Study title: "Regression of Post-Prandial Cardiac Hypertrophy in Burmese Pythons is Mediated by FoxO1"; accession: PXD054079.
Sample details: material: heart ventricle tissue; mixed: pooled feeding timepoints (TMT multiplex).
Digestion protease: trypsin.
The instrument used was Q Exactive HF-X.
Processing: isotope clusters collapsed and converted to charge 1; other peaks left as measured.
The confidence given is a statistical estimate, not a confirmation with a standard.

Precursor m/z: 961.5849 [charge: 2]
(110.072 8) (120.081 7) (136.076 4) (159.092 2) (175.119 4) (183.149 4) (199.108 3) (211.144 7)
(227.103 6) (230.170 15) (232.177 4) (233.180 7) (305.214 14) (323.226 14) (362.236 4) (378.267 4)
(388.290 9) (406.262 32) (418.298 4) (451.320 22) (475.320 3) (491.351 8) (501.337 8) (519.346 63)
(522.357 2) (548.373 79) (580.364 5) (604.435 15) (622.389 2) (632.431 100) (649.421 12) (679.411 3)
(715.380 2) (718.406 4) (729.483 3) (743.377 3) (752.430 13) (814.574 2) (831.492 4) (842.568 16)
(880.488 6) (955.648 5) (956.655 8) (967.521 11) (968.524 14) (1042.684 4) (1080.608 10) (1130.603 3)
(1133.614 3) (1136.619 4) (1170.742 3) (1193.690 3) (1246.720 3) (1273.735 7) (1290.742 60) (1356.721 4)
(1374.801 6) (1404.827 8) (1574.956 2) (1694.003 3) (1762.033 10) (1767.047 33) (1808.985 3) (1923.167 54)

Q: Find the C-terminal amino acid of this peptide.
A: Lysine, symbol K.

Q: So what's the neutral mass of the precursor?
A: 1921.155 Da, calculated as (m/z − 1.00728) × 2.

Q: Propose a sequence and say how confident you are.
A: [+304.2071]-TIIPLISQCTPK[+304.2071]
Confidence: secure, 99%

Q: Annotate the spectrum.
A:
183.149,IP-CO internal
199.108,TP internal
211.144,IP internal
305.214,intact tag
378.267,a1
406.262,b1
451.320,y1
491.351,a2
501.337,b2-H2O
519.346,b2
548.373,y2
604.435,a3
632.431,b3
649.421,y3
729.483,b4
752.430,y4
814.574,a5
842.568,b5
880.488,y5
955.648,b6
967.521,y6
1042.684,b7
1080.608,y7
1170.742,b8
1193.690,y8
1290.742,y9
1374.801,b10

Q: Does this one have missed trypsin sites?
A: Missed sites: 0.

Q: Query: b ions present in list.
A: b1, b2, b3, b4, b5, b6, b7, b8 and b10.

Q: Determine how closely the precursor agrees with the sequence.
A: Calculated m/z: 961.5857; error: -0.8 ppm.

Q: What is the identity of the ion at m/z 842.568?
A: The ion at m/z 842.568 is b5, corresponding to the first 5 residues (TIIPL), charge 1+.